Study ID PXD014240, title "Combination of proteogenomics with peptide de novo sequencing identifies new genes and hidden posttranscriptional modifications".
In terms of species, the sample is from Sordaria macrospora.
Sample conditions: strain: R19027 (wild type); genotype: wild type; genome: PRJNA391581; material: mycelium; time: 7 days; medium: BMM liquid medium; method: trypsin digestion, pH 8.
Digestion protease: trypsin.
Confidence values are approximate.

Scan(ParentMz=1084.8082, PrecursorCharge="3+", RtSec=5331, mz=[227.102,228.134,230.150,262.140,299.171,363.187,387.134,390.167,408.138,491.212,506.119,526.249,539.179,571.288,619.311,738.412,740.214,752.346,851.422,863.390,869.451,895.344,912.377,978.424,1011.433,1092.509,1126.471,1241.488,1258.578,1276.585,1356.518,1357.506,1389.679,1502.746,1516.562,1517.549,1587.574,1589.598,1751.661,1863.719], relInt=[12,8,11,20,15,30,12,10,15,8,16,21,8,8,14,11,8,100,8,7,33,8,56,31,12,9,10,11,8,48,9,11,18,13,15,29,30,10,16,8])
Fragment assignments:
227.102 internal PE
228.134 b(2)
230.150 internal TK
262.140 y(2)
299.171 b(3)
363.187 y(3)
387.134 internal C[Carbamidomethyl]PE
390.167 internal PEY
408.138 internal YED
491.212 internal PEYT
506.119 internal C[Carbamidomethyl]DDD
526.249 y(4)
539.179 internal MYED
571.288 internal PGATLM
619.311 internal PEYTK
738.412 b(8)
752.346 y(6)
869.451 b(9)
895.344 y(7)-NH3
912.377 y(7)
1011.433 y(8)
1126.471 y(9)
1241.488 y(10)
1258.578 b(12)-H2O
1276.585 b(12)
1356.518 y(11)
1389.679 b(13)
1502.746 b(14)
1516.562 y(12)
1587.574 y(13)
1863.719 y(15)
Best hit: QVAPGATLMYEDILYAC[Carbamidomethyl]DDDVC[Carbamidomethyl]PEYTKD
How sure: almost certain
Not ruled out: none close
Formula: C140H210N32O51S3
Calculated monoisotopic mass: 3251.3985 Da
Backbone bonds with an ion: 18 of 27
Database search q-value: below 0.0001
Protein's organism: Sordaria macrospora
Cleavage: one end was not made by the enzyme
Stretches of unproven order: Q1-V2, P4-L8, Y10-D12, P23-E24, K27-D28